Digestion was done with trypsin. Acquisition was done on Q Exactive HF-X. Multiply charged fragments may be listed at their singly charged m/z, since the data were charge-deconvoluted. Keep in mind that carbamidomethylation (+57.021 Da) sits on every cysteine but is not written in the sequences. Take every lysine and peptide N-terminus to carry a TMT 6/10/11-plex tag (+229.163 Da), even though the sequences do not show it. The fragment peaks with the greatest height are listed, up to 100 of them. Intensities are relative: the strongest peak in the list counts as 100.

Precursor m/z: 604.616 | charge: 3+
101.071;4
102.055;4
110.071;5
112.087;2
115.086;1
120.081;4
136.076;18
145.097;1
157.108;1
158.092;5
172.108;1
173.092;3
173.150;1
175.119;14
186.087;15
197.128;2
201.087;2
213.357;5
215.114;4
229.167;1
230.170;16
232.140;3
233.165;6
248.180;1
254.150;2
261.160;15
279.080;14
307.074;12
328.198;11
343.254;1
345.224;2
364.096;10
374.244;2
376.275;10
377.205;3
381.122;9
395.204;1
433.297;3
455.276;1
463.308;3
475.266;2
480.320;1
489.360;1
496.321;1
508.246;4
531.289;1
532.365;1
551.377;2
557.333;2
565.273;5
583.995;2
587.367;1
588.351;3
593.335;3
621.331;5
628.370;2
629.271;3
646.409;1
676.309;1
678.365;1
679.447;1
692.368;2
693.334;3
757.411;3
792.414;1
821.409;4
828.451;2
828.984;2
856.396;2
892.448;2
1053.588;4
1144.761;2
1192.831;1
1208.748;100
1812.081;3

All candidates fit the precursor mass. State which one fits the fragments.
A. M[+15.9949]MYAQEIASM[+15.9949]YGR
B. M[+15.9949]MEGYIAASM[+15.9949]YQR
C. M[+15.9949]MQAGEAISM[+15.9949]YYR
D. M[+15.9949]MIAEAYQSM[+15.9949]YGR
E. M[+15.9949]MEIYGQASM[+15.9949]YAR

Option D. Count of matched b and y ions: 6 for A, 3 for B, 3 for C, 10 for D and 3 for E.

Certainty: good
Fragment matches: 136.076 immonium Y, 230.170 tag ion, 175.119 y1, 158.092 y1-NH3, 565.273 y5-CH4SO, 621.331 b3, 215.114 y2-NH3, 508.246 b2, 101.071 immonium Q, 821.409 b5, 102.055 immonium E, 757.411 b5-CH4SO, 377.205 b1, 593.335 a3, 693.334 y6-CH4SO, 629.271 y5, 232.140 y2, 692.368 b4, 557.333 b3-CH4SO, 628.370 b4-CH4SO, 856.396 y7-CH4SO, 112.087 immonium R-NH3, 828.451 b6-CH4SO, 892.448 b6, 395.204 y3, 157.108 y1-H2O